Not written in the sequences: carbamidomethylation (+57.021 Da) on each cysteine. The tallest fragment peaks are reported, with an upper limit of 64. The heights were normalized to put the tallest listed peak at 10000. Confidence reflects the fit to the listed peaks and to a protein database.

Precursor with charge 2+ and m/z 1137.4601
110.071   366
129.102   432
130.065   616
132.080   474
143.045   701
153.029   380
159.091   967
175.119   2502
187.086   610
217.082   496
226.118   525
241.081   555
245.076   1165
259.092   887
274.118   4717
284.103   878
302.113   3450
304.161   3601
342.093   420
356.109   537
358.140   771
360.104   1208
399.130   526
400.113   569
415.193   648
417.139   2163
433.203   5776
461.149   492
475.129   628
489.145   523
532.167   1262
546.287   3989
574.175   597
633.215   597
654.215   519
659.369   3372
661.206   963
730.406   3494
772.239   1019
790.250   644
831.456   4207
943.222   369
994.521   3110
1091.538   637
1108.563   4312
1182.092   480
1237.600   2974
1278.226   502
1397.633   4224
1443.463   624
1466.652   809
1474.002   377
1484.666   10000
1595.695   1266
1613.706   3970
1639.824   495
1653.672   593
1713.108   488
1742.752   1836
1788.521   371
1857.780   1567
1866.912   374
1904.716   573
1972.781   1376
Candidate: DWDDEESCENYTALIEER [very strong]
PTMs: only the fixed ones; Molecular formula: C94H136N24O40S; Calculated mass: 2272.9066 Da; Mass error: -0.4 ppm; Backbone bonds with an ion: 16 of 17; Protein match: Testicular spindle-associated protein SHCBP1L (SHCBP1L, Q9BZQ2); Location: 266-283; Protein's organism: Homo sapiens
Assigned peaks: y1 = 175.119, y2 = 304.161, y3 = 433.203, y4 = 546.287, y5 = 659.369, y6 = 730.406, y7 = 831.456, y8 = 994.521, y9 = 1108.563, y10 = 1237.600, y11 = 1397.633, y12 = 1484.666, y13 = 1613.706, y14 = 1742.752, y15 = 1857.780, b2 = 302.113, b3 = 417.139, b4 = 532.167, b5 = 661.206, b6 = 790.250, b11 = 1443.463, y3-H2O = 415.193, y9-NH3 = 1091.538, y12-H2O = 1466.652, y13-H2O = 1595.695, b2-H2O = 284.103, b3-H2O = 399.130, b6-H2O = 772.239, a2 = 274.118, a5 = 633.215, ES internal = 217.082, EE-H2O internal = 241.081, DE internal = 245.076, EE internal = 259.092, DDE-H2O internal = 342.093, DDE internal = 360.104, DEES internal = 461.149, DDEE internal = 489.145, immonium W = 159.091

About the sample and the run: The biological source of the sample is Homo sapiens. Experimental condition: clinical group: histologically normal; time: adult; material: ovary; extract: SDS-PAGE gel protein fractionation; method: gel fractionation, LTQ Orbitrap Elite; fraction: 11. Peptides were produced with trypsin as the protease. MS2 fragmentation method: HCD.